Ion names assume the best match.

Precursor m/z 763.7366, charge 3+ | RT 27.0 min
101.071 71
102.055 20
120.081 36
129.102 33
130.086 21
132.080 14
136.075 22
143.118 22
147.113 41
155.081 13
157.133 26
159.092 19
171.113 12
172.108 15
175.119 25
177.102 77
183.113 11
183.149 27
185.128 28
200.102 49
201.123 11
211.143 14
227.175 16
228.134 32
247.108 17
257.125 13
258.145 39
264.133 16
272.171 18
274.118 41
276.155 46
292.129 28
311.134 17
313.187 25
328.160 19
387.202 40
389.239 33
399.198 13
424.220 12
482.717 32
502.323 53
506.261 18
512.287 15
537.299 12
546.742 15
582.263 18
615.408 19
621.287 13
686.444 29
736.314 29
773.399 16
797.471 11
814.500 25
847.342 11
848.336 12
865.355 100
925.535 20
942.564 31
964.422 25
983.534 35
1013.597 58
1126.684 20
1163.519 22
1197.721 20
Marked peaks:
imm(Q)	101.071
imm(E)	102.055
imm(F)	120.081
y1-H2O	129.102
y1-NH3	130.086
y1	147.113
internal-AL-CO	157.133
internal-QA-CO	172.108
a1	177.102
internal-SL-H2O	183.113
internal-AL	185.128
internal-QA	200.102
internal-SL	201.123
internal-IL	227.175
internal-VQ	228.134
internal-QQ	257.125
y2-H2O	258.145
a2	264.133
b2-H2O	274.118
y2	276.155
b2	292.129
internal-QAL	313.187
internal-AQQ	328.160
b3-H2O	387.202
y3	389.239
internal-AQQA	399.198
y4	502.323
b4	506.261
y5	615.408
b5	621.287
y6	686.444
b6	736.314
y7-NH3	797.471
y7	814.500
b7-H2O	847.342
b7	865.355
y8-NH3	925.535
y8	942.564
b8	964.422
y9	1013.597
y10	1126.684
b10	1163.519
y11	1197.721
What it could be:
* [+57.0215]-FSLTDDEVQALAQQAILIEK 65%
Neutral mass: 2288.188 Da

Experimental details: The peptides come from proteins digested with trypsin. Setup: Q Exactive HF, HCD.